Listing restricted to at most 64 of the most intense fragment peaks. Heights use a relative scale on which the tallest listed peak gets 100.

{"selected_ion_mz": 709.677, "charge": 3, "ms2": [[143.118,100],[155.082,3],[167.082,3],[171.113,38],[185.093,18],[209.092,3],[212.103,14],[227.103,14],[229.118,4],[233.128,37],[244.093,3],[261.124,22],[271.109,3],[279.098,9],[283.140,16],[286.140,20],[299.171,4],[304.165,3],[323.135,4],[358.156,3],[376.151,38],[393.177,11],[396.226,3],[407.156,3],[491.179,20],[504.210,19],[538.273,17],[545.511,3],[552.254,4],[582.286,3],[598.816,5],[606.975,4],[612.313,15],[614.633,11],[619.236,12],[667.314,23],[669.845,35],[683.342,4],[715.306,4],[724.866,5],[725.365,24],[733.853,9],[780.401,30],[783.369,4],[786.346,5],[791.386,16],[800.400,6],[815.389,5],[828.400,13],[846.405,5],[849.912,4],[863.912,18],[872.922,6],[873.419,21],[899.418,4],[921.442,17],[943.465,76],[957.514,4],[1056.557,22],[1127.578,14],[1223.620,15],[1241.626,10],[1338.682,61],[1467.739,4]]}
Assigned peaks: a2 = 143.118, b2 = 171.113, int PN = 212.103, y2-H2O = 227.103, int ID = 229.118, int DQ = 244.093, y4-NH3^2 = 261.124, int YD = 279.098, int PNA = 283.140, b3 = 286.140, int NAI = 299.171, int DPY = 376.151, int PNAI = 396.226, int YDQ = 407.156, int DPYD = 491.179, int PYDQ = 504.210, y4 = 538.273, int ERHE = 552.254, y10-H2O^2 = 612.313, y15^3 = 614.633, y5 = 667.314, y11^2 = 669.845, int PYDQPN = 715.306, y12-H2O^2 = 724.866, y12-NH3^2 = 725.365, y6 = 780.401, y13^2 = 791.386, y14-H2O^2 = 863.912, y14^2 = 872.922, b15^2 = 873.419, y15^2 = 921.442, y7 = 943.465, y8 = 1056.557, y9 = 1127.578, y10-H2O = 1223.620, y10 = 1241.626, y11 = 1338.682
Call: GIDPYDQPNAIYIERHEP, 0.99
Modified residues: none
Formula: C95H139N25O31
Theoretical neutral mass: 2126.0069 Da
Intensity explained: 81%
Cleavages seen: 13 of 17
Protein: Sortilin-related receptor (Sorl1, O88307)
Location: 254-271
Observed mass: 2126.009 Da
Order taken from the database: G1-I2, D6-Q7, H16-P18

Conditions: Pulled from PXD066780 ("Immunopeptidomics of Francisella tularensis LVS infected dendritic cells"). Enzyme: none (no digestion step). The spectra were recorded on Q Exactive.